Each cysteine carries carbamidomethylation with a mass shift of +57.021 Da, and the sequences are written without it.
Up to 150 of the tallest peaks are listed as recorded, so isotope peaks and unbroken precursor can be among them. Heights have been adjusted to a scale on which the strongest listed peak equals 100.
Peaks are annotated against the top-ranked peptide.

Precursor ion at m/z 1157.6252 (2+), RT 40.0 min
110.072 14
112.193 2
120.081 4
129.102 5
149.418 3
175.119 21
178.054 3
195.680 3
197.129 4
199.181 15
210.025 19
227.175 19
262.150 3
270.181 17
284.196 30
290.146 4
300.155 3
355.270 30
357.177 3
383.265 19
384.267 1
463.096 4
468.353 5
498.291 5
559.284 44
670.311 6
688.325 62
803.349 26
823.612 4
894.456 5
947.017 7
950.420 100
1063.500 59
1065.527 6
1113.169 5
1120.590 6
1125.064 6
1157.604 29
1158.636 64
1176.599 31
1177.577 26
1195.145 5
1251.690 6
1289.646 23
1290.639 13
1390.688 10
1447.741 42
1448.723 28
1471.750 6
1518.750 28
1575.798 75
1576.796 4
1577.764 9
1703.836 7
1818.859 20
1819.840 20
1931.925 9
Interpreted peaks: imm(F) 120.081; y1+ 175.119; a2+ 199.181; b2+ 227.175; LGV internal 270.181; b3+ 284.196; y2+ 290.146; a4+ 355.270; LDQ internal 357.177; b4+ 383.265; b4+ 13C 384.267; y5+ 559.284; y6-H2O+ 670.311; y6+ 688.325; y7+ 803.349; y8+ 950.420; y9+ 1063.500; y13+ 1447.741; y15+ 1575.798; y15+ 13C 1576.796
Possible peptides: {"LLGVLDQGAGTLLIFDEPTADR": "highly likely"}
PTMs: none; Molecular formula: C103H168N26O34; Theoretical neutral mass: 2313.2216 Da; Error: +6.1 ppm; Matched intensity: 56%; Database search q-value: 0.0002; Order not shown by the fragments: L5-Q7, G8-A9, G10-L13, P18-A20

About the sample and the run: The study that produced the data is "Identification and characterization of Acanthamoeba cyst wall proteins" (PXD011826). organism=Acanthamoeba castellanii str. Neff. Cysts bead-beaten, cyst walls purified on Percoll gradient and membrane filtration, reduced, alkylated, trypsin or chymotrypsin digestion; C18 nanoUPLC, 2-40% ACN gradient 40 or 90 min, Q Exactive or Q Exactive HF, data-dependent. Conditions of this sample: strain: Neff; material: purified mature cyst walls. The protein sample was treated with trypsin for digestion.